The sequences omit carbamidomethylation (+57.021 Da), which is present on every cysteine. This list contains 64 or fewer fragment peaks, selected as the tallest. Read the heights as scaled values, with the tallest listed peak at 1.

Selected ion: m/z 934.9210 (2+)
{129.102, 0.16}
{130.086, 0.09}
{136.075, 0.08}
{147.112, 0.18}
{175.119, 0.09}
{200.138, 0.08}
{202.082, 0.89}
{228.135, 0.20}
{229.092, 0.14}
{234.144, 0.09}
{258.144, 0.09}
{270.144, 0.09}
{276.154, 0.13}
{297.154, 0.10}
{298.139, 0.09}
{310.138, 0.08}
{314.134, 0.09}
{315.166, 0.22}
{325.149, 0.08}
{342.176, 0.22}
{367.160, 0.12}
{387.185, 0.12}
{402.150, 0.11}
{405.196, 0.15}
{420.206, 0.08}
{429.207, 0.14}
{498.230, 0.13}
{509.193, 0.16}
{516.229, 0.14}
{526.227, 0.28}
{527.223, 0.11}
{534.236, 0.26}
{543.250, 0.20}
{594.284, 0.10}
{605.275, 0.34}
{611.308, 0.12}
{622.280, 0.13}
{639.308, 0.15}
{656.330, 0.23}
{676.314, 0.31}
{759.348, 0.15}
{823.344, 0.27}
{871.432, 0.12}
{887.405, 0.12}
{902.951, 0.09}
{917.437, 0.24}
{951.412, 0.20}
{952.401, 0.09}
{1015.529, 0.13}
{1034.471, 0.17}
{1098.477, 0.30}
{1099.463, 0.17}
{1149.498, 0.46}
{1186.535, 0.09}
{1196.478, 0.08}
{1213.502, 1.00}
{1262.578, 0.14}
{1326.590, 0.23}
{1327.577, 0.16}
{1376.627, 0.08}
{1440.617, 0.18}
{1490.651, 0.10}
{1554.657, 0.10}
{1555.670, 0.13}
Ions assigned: 147.112: y1 +K; 276.154: y2 +E; 405.196: y3 +E; 534.236: y4 +E; 605.275: y5 +A; 676.314: y6 +A; 823.344: y7 +M[+15.9949]; 951.412: y8 +Q; 1098.477: y9 +F; 1213.502: y10 +D; 1326.590: y11 +I; 1440.617: y12 +N; 1554.657: y13 +N; 202.082: b2 +SN; 315.166: b3 +L; 429.207: b4 +N; 543.250: b5 +N; 656.330: b6 +I; 129.102: y1-H2O; 130.086: y1-NH3; 258.144: y2-H2O; 387.185: y3-H2O; 516.229: y4-H2O; 759.348: y7-CH4SO; 887.405: y8-CH4SO; 1034.471: y9-CH4SO; 1149.498: y10-CH4SO; 1196.478: y10-NH3; 1262.578: y11-CH4SO; 1376.627: y12-CH4SO; 297.154: b3-H2O; 298.139: b3-NH3; 526.227: b5-NH3; 639.308: b6-NH3; 200.138: NL-CO internal; 228.135: NL internal; 229.092: NN internal; 342.176: NLN internal; 1555.670: y13 isotope
Best hit: SNLNNIDFQM[+15.9949]AAEEEK (99%)
Chemical formula: C77H121N21O31S | Error: +0.9 ppm | Share of listed intensity explained: 75% | Bond coverage: 14 of 15 | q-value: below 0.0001 | Protein's organism: Mus musculus | Stretches of unproven order: S1-N2

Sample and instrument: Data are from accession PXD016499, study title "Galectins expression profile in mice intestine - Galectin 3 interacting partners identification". Sample: Mus musculus. Sample details: strain: C57BL/6; material: jejunum enterocytes. Digestion protease: trypsin. Fragmentation by HCD.